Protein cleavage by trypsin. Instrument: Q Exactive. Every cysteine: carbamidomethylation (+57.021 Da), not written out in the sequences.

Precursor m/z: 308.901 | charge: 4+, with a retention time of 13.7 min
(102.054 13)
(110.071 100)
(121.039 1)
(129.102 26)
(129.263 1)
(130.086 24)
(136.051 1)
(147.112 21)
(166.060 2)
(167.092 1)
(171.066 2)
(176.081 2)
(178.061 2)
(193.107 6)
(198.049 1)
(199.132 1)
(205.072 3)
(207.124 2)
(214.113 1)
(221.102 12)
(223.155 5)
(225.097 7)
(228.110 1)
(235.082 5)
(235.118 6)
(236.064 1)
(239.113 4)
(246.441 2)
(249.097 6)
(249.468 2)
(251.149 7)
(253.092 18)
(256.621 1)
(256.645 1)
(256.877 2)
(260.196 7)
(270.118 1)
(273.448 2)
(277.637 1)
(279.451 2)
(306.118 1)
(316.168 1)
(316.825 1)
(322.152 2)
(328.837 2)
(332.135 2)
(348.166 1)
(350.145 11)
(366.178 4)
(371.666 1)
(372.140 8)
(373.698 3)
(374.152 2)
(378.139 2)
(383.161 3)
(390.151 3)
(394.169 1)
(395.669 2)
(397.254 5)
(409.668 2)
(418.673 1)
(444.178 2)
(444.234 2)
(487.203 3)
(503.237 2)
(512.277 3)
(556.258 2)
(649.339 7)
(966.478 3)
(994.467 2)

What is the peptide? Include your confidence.
M(+15.99)THTPHDHLK
Est. probability: 99%

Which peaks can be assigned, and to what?
imm(H) (110.071), y(1)-H2O (129.102), y(1)-NH3 (130.086), y(1) (147.112), int. HD (253.092), int. TH-H2O (221.102), int. PHD (350.145), int. HD-CO (225.097), y(5) (649.339), y(2) (260.196), int. HL (251.149), int. PH (235.118), int. HL-CO (223.155), y(3) (397.254), int. DHL (366.178), int. TH (239.113), y(4) (512.277), b(4) (487.203), y(6)^2+ (373.698), y(8)-H2O (966.478), int. HDH (390.151), y(8)^3+ (328.837), b(7)^3+ (279.451), int. PH-CO (207.124), b(7)-H2O^2+ (409.668), b(3)-CH4SO (322.152), int. HDHL (503.237), y(6)^3+ (249.468), b(7)^2+ (418.673), y(3)^2+ (199.132), y(4)^2+ (256.645), y(5)-H2O^2+ (316.168)